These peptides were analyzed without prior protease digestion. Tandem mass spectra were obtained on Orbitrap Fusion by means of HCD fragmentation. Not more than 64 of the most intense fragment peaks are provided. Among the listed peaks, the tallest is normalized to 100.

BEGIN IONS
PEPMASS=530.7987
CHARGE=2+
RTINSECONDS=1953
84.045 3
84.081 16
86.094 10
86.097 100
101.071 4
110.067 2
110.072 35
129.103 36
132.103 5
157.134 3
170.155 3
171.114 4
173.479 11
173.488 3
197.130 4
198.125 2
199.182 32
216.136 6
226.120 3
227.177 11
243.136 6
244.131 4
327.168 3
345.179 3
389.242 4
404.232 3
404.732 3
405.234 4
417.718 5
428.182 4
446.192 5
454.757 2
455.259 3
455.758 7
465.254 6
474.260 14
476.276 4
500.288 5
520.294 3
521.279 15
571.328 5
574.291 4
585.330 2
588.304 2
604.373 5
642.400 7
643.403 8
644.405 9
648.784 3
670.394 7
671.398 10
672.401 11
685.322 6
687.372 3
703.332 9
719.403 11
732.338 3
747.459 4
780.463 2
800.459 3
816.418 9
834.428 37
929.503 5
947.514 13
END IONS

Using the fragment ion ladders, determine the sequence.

With m/z 530.7987 and charge 2+, the precursor has a neutral mass of 1059.583 Da.

The y ions, taken from the C-terminus, build up from water plus a proton (19.018):
y1 132.103: +113.085 = L/I
y3 389.242: +257.139 = perhaps E + K, or R + T (order unknown)
y4 476.276: +87.034 = S
y5 604.373: +128.097 = K
y6 719.403: +115.030 = D
y7 834.428: +115.025 = D
y8 947.514: +113.086 = L/I
Gap from the last y ion to MH+: 113.08 = L/I

In the b series, reading runs from the N-terminus and begins at a proton (1.007):
b2 227.177: +226.170 = maybe L/I + L/I
b? 585.330: +358.153 = an unassigned stretch
b? 800.459: +215.129 = perhaps K + S (order unknown)
b? 929.503: +129.044 = E
The gap from the last b ion to the whole peptide (MH+, less water) is 113.08, which corresponds to L/I

From b 800.459, y 389.242 and the neutral mass: 128.10 = K

We match the spectrum to ILDDKSKEL, calculated mass 1059.581 Da. The mass differences alone cannot distinguish L from I.

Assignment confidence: secure, 99%
Matched peaks:
| m/z | ion |
|---|---|
| 84.045 | immonium E-H2O |
| 84.081 | immonium K-NH3 |
| 86.097 | immonium L/I |
| 132.103 | y1 |
| 198.125 | KS-H2O internal |
| 199.182 | a2 |
| 216.136 | KS internal |
| 227.177 | b2 |
| 243.136 | y2-H2O |
| 244.131 | DK internal |
| 327.168 | SKE-H2O internal |
| 345.179 | SKE internal |
| 389.242 | y3 |
| 417.718 | y7^2 |
| 446.192 | DDKS internal |
| 465.254 | b8^2 |
| 474.260 | y8^2 |
| 476.276 | y4 |
| 585.330 | b5 |
| 604.373 | y5 |
| 719.403 | y6 |
| 800.459 | b7 |
| 816.418 | y7-H2O |
| 834.428 | y7 |
| 929.503 | b8 |
| 947.514 | y8 |